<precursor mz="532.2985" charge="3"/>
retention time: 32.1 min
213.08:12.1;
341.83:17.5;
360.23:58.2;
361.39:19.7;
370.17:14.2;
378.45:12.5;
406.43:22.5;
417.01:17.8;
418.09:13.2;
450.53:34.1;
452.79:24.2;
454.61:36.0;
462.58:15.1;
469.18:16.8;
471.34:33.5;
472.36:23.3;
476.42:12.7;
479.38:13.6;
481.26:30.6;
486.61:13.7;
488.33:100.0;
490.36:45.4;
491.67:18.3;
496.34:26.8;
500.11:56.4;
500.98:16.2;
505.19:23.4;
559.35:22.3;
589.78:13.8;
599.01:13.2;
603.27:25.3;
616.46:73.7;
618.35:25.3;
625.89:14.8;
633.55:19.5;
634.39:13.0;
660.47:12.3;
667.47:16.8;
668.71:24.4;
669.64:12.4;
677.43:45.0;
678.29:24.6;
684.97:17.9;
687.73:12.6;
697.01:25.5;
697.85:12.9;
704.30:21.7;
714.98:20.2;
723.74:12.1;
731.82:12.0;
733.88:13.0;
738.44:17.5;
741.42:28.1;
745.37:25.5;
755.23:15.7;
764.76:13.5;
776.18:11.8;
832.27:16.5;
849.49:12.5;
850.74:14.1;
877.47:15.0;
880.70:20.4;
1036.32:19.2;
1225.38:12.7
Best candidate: IKKVFFSEGAQANR
Conf.: 99%
Competing matches: none
Modified residues: none
Elemental formula: C72H115N21O20
Precursor mass error: +6.9 ppm
Share of listed intensity explained: 34%
Backbone bonds with an ion: 6 of 13
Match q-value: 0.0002
Source protein: Methylcrotonoyl-CoA carboxylase subunit alpha, mitochondrial (Mccc1, Q99MR8)
Observed mass: 1593.874 Da
Peak labels: y3 = 360.23 | y3 13C = 361.39 | y8++ or b7-H2O++ = 417.01 | y9-H2O++ or b8-H2O++ = 481.26 | y4 = 488.33 | y9++ or b8++ = 490.36 | y5 = 559.35 | b5 or y6 = 616.46 | b11++ = 618.35 | y12++ = 677.43 | y13++ = 741.42 | y7 = 745.37

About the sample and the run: Source species: Mus musculus. Conditions of this sample: material: heart ventricle lysate. Protease for the digest: trypsin. Precursors were fragmented using CID; instrument: LTQ Orbitrap Discovery. Fragment tolerance: 0.5 m/z.